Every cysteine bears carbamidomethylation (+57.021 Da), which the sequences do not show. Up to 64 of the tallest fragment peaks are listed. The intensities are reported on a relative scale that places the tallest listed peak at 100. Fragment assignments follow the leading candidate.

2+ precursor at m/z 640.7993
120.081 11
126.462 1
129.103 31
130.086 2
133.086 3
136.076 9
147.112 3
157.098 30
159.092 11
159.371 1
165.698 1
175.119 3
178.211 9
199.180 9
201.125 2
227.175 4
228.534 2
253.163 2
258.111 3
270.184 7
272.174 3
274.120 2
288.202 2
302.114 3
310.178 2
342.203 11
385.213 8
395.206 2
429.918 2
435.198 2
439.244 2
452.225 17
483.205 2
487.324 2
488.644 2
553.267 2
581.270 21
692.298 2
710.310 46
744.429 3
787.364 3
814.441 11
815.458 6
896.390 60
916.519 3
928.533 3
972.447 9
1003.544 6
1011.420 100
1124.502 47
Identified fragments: 175.119 is y1; 395.206 is y3; 452.225 is y4; 581.270 is y5; 710.310 is y6; 896.390 is y7; 1011.420 is y8; 1124.502 is y9; 157.098 is b1; 270.184 is b2; 385.213 is b3; 435.198 is y4-NH3; 692.298 is y6-H2O; 129.103 is a1; 274.120 is int(DW-CO); 302.114 is int(DW); 136.076 is imm Y; 159.092 is imm W
Peptide candidates: {"[Carbamyl]-LLDWEEGGYR": "90%"}
Modified residues: carbamylation on the N-terminus | Chemical formula: C57H81N15O19 | Mass error: +0.6 ppm | Matched intensity: 76% | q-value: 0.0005 | Source protein: long-chain-fatty-acid--CoA ligase (LOC113493061, A0A7E5VEC6) | Position in protein: 511-520 | Taxon: Trichoplusia ni | Precursor neutral mass: 1279.584 Da | Order taken from the database: G8-Y9

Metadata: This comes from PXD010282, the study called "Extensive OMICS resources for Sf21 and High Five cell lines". The study covers Spodoptera frugiperda and Trichoplusia ni. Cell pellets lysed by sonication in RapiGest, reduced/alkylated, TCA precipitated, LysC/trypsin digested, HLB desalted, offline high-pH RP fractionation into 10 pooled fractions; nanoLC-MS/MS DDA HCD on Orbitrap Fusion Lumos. Recorded for this sample: strain: High Five; material: cells; extract: tryptic peptides, high pH reversed-phase prefractionated; method: MaxQuant Andromeda peak list, HCD FTMS. Proteolysis was carried out with trypsin. Processing: isotope clusters collapsed and converted to charge 1; other peaks left as measured.